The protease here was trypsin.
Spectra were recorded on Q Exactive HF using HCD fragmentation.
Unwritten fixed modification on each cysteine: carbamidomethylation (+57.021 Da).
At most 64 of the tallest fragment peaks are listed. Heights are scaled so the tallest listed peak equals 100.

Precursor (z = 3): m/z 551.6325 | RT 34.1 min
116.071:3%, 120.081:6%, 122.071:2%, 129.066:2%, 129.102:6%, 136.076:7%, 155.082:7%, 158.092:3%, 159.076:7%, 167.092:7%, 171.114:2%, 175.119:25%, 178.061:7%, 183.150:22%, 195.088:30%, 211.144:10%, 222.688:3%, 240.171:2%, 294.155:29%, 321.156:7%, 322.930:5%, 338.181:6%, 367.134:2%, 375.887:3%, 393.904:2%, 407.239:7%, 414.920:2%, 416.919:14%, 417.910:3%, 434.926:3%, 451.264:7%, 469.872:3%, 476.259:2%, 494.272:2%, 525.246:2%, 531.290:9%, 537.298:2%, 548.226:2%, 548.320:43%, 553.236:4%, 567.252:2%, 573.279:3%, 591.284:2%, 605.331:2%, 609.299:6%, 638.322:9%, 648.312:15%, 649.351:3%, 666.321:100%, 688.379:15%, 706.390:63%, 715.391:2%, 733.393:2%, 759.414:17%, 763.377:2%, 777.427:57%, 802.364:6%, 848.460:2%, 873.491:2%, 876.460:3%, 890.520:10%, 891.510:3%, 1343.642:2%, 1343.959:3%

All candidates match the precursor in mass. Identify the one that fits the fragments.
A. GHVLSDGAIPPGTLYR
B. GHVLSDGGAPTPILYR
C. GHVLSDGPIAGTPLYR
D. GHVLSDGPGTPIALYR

C (GHVLSDGPIAGTPLYR).

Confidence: very strong
Assigned peaks: 666.321 is b7; 706.390 is y6; 777.427 is y7; 548.320 is y4; 195.088 is b2; 294.155 is b3; 175.119 is y1; 183.150 is int. PI-CO; 759.414 is y7-H2O; 648.312 is b7-H2O; 688.379 is y6-H2O; 890.520 is y8; 211.144 is int. PI; 531.290 is y4-NH3; 321.156 is y2-NH3; 167.092 is a2; 136.076 is immonium Y; 159.076 is int. GT; 155.082 is int. GP; 407.239 is b4; 451.264 is y3; 338.181 is y2; 609.299 is b6; 876.460 is b9; 649.351 is b14-H2O++; 158.092 is y1-NH3; 848.460 is a9; 129.066 is int. AG; 476.259 is b5-H2O; 591.284 is b6-H2O; 873.491 is y8-NH3; 763.377 is b8; 494.272 is b5